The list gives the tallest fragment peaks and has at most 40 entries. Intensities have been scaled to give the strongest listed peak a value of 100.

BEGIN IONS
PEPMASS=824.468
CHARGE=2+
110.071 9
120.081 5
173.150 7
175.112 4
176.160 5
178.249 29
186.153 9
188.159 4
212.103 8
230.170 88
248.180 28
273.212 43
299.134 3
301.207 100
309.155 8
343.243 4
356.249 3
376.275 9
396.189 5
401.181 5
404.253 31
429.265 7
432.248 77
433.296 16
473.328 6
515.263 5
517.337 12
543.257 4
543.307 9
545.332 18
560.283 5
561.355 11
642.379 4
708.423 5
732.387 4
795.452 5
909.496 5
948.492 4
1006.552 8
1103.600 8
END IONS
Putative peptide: (tmt)-AMLPPNSFQGK(tmt) - firm, 99%
Theoretical neutral mass: 1646.9220 Da | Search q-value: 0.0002 | From protein: 2,4-dienoyl-CoA reductase [(3E)-enoyl-CoA-producing], mitochondrial (DECR1, Q16698) | Position in protein: 50-60 | Protein's organism: Homo sapiens | Neutral mass: 1646.921 Da | Stretches of unproven order: none
Annotated peaks: 376.275: y(1) | 433.296: y(2) | 561.355: y(3) | 708.423: y(4) | 795.452: y(5) | 909.496: y(6) | 1006.552: y(7) | 1103.600: y(8) | 301.207: b(1) | 432.248: b(2) | 545.332: b(3) | 642.379: b(4) | 273.212: a(1) | 404.253: a(2) | 517.337: a(3) | 212.103: int(PN) | 299.134: int(PNS) | 309.155: int(PPN) | 396.189: int(PPNS) | 543.257: int(PPNSF) | 120.081: imm F | 230.170: whole tag

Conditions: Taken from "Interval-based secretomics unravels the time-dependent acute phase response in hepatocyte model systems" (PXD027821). Sample source (organism): Homo sapiens. Conditions of this sample: material: secretome (cell culture supernatant). enzyme=trypsin. Acquired on Q Exactive.